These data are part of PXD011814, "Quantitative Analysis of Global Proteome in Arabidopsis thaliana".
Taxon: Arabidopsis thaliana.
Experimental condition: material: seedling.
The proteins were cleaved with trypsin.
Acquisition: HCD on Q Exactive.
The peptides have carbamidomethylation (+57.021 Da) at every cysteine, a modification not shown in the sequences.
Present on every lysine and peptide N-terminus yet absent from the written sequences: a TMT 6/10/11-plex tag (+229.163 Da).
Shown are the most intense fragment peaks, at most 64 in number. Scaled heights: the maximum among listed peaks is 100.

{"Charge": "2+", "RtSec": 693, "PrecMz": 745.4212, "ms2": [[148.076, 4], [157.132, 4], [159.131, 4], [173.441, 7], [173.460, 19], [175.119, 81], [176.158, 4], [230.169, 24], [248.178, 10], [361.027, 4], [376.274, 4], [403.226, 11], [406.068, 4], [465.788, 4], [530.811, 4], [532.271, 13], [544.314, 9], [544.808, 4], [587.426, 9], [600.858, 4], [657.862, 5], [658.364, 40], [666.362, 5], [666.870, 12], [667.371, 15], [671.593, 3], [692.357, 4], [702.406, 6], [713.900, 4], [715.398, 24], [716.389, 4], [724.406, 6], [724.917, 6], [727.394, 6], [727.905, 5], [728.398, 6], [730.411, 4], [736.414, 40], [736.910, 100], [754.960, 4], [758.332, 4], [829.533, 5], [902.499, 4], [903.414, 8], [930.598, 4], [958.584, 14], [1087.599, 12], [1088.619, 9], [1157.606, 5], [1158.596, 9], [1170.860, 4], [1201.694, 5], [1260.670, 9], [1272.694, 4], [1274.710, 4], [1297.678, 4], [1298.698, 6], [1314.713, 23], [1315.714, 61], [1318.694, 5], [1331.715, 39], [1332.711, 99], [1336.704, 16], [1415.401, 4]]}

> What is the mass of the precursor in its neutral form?
With 1.00728 as the proton mass, (m/z − 1.00728) × 2 = 1488.828 Da.

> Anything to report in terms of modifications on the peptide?
No modifications to list.

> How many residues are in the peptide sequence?
8 residues.

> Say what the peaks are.
175.119 y1
403.226 y3
532.271 y4
903.414 y7
587.426 b1
829.533 b3
958.584 b4
1087.599 b5
544.314 b5^2
600.858 b6^2
1315.714 b7
658.364 b7^2
758.332 y6-17
1298.698 b7-17
736.414 precursor-18^2
736.910 precursor-17^2
230.169 tag ion

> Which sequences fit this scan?
KQNEELDR 95%